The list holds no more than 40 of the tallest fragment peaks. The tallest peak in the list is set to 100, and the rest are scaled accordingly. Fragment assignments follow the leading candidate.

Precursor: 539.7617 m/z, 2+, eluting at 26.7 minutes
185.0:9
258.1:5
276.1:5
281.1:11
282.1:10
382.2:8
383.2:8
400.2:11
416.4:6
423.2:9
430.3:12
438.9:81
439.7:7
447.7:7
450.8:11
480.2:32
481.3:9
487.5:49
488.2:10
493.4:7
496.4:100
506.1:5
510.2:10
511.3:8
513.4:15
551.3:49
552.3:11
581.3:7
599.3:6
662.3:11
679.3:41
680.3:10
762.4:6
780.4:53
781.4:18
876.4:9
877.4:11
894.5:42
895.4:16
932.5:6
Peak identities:
185.0 b2
258.1 y2-H2O
276.1 y2
281.1 b3-H2O
382.2 b4-H2O
400.2 b4
423.2 y3
447.7 y8++
480.2 y4
481.3 y4 isotope
496.4 y9++
510.2 b5-H2O
551.3 y5
552.3 y5 isotope
581.3 b6-H2O
599.3 b6
662.3 y6-NH3
679.3 y6
680.3 y6 isotope
762.4 y7-H2O
780.4 y7
781.4 y7 isotope
876.4 y8-H2O
877.4 y8-NH3
894.5 y8
895.4 y8 isotope
932.5 b9
ID: SPNTQAGFEK (prob. 0.99)
Calculated monoisotopic mass: 1077.5091 Da
Error: -0.2 ppm
Intensity explained: 69%
Bond coverage: 9 of 9
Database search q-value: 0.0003
Protein: DUF1410 domain-containing protein (mhp446, Q600K9)
Species: Mesomycoplasma hyopneumoniae
Measured neutral mass: 1077.509 Da

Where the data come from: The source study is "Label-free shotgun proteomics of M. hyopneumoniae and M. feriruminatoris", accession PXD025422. The study's record names Mesomycoplasma hyopneumoniae 232 and Mycoplasma feriruminatoris. Sample conditions: strain: 232; material: cells; medium: Hayflick medium without glucose with 0.5% sodium pyruvate; time: 48 h growth. The digesting enzyme was trypsin. Mass spectrometer LTQ Orbitrap Velos, fragmentation CID. Fragment tolerance: 0.5 m/z.